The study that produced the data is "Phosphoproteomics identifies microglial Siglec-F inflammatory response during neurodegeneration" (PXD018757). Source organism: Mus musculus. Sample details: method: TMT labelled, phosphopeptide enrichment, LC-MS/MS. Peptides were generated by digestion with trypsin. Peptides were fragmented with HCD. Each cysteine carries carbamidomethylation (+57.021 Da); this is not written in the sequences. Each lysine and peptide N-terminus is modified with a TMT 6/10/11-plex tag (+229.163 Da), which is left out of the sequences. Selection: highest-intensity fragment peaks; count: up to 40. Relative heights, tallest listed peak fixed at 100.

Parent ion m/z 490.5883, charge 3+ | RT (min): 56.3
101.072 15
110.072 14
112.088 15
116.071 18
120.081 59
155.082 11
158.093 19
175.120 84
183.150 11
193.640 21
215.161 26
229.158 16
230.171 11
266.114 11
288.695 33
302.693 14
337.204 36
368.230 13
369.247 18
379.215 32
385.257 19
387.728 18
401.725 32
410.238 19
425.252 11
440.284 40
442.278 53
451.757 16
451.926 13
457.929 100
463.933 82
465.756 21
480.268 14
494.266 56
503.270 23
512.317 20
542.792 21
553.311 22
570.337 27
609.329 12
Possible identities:
1. RAFS(+79.97)EQGPLR: 0.99
Elemental formula: C58[13C]4H102N18[15N]O20P | Monoisotopic mass: 1468.7391 Da | Explained intensity: 65% | Bond coverage: 7 of 9 | Protein's organism: Mus musculus | Residues the ladder does not order: S4-E5, P8-L9
Fragment annotation:
- 175.120: y1
- 385.257: y3
- 442.278: y4
- 570.337: y5
- 193.640: b1^2
- 229.158: b2^2
- 302.693: b3^2
- 158.093: y1-17
- 368.230: y3-17
- 425.252: y4-17
- 553.311: y5-17
- 440.284: b2-17
- 337.204: b4-98^2
- 401.725: b5-98^2
- 465.756: b6-98^2
- 494.266: b7-98^2
- 542.792: b8-98^2
- 457.929: precursor-98^3
- 155.082: GP internal
- 101.072: imm(Q)
- 112.088: imm(R-17)
- 120.081: imm(F)
- 230.171: whole tag